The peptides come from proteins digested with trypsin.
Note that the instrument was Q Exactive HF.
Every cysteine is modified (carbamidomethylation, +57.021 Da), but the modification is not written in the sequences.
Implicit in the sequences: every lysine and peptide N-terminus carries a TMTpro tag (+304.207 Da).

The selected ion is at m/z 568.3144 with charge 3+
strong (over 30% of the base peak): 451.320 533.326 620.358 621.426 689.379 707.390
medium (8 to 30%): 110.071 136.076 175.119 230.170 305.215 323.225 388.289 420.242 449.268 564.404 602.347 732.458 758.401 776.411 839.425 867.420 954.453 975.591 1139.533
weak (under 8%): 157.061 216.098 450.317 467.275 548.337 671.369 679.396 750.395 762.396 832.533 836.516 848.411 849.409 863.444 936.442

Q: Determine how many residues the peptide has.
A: It contains 10 residues.

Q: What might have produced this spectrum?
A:
  DISSCSQGIK	firm

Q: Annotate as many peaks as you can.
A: 451.32 (y1), 564.40 (y2), 621.43 (y3), 836.52 (y5), 420.24 (b1), 533.33 (b2), 620.36 (b3), 707.39 (b4), 867.42 (b5), 954.45 (b6), 1139.53 (b8), 732.46 (y4-NH3), 602.35 (b3-H2O), 689.38 (b4-H2O), 849.41 (b5-H2O), 936.44 (b6-H2O), 679.40 (a4), 839.43 (a5), 216.10 (int SQ), 305.22 (intact tag)